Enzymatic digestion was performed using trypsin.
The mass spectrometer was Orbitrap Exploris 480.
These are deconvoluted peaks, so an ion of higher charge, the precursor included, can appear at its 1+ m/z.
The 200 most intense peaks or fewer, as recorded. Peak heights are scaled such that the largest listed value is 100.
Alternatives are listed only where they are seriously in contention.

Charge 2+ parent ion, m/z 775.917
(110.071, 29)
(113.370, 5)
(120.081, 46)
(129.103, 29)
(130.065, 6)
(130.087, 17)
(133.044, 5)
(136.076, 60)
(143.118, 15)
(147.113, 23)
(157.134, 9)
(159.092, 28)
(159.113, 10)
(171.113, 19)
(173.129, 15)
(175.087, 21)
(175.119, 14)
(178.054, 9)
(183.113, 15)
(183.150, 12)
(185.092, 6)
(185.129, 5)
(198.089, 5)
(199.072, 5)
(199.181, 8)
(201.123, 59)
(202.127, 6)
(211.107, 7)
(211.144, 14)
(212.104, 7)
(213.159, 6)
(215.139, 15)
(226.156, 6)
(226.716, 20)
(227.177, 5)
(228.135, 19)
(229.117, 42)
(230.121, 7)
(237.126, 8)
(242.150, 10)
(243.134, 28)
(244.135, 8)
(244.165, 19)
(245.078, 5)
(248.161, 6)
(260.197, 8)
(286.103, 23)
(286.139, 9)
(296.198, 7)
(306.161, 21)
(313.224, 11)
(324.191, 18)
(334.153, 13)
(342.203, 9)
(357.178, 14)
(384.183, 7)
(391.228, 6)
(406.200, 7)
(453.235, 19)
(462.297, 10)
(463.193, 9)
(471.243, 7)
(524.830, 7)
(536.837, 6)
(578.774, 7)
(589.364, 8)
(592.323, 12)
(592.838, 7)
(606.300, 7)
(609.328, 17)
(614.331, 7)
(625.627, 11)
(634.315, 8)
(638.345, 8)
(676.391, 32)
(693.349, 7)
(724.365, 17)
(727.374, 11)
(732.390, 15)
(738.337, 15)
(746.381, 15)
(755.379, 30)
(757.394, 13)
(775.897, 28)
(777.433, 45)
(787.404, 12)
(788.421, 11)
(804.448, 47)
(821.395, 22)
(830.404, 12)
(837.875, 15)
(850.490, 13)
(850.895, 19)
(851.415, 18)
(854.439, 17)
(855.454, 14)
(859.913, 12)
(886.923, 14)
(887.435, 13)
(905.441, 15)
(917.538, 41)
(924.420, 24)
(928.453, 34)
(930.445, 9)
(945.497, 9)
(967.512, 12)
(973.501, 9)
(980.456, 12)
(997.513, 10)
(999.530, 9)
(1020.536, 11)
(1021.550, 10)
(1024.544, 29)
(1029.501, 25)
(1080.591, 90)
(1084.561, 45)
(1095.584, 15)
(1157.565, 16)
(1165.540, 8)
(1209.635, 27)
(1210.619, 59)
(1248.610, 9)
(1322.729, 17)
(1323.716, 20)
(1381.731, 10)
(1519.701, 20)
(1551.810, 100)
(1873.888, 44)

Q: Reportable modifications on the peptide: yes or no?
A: Negative.

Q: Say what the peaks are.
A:
- y1 +K, 147.11
- y2 +P, 244.17
- y3 +F, 391.23
- y6 +YNS, 755.38
- y7 +V, 854.44
- y8 +L, 967.51
- y9 +G, 1024.54
- y10 +A, 1095.58
- y11 +D, 1210.62
- b2 +VA, 171.11
- b3 +G, 228.14
- y1-18, 129.10
- y1-17, 130.09
- y2-18, 226.16
- y6-17, 738.34
- a2, 143.12
- int AGL, 242.15
- int GLD, 286.14
- int AGLD, 357.18
- immonium F, 120.08
- immonium Y, 136.08

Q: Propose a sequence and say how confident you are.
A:
* VAGLDAGLVYNSFPK (firm)

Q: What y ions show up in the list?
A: y1, y2, y3, y6, y7, y8, y9, y10 and y11.

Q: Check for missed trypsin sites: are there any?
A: The peptide contains none.

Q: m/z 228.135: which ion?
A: Ion: b3. m/z: 228.135. Corresponds to the first 3 residues (VAG), charge 1+.

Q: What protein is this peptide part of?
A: Heme A synthase COX15 (COX15, Q7KZN9), residues 281 to 295.